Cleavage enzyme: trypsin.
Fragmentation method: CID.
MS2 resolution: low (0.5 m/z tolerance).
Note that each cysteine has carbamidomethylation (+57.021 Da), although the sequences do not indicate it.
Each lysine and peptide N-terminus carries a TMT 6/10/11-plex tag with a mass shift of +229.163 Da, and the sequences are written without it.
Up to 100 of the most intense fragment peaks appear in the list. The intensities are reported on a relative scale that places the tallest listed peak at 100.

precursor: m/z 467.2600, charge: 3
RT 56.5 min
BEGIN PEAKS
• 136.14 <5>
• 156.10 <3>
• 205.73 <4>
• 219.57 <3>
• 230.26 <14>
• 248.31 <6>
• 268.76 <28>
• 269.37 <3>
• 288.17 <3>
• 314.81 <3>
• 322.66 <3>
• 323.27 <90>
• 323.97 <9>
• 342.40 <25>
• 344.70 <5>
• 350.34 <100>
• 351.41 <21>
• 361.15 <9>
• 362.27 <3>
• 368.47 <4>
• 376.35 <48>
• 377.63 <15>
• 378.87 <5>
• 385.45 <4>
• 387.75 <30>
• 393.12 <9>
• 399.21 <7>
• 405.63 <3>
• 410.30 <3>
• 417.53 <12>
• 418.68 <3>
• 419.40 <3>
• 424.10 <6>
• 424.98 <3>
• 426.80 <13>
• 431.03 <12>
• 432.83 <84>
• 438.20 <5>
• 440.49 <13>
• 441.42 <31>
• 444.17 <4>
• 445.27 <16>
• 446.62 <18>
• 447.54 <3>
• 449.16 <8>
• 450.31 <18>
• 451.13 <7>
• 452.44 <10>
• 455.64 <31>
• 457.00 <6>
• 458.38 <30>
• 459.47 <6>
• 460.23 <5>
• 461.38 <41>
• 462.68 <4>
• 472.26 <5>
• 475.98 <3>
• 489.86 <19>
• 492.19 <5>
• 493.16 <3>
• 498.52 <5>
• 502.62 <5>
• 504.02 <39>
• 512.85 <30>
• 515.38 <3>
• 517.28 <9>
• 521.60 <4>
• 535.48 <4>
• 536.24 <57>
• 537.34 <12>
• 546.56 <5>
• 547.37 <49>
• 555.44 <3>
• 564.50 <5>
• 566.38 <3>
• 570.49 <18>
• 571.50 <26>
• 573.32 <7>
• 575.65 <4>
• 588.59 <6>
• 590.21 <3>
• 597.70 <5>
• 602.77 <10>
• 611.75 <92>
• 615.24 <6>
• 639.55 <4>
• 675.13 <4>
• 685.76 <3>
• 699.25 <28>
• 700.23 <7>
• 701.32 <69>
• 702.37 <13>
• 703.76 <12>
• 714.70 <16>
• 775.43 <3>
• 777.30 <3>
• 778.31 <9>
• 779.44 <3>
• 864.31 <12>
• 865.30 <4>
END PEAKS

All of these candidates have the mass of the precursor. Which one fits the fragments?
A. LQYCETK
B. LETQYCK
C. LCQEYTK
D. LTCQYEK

B = LETQYCK.

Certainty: probable
Fragment annotation: y3++ (350.34), b5++ (432.83), b4 (701.32), y2 (536.24), y1 (376.35), p-H2O+++ (461.38), b6-H2O++ (504.02), b6++ (512.85), y2++ (268.76), y3 (699.25), b4 13C (702.37), y2 13C (537.34), b5 (864.31), y3 13C (700.23), b3 (573.32), b2 (472.26), imm. Y (136.14), b5 13C (865.30)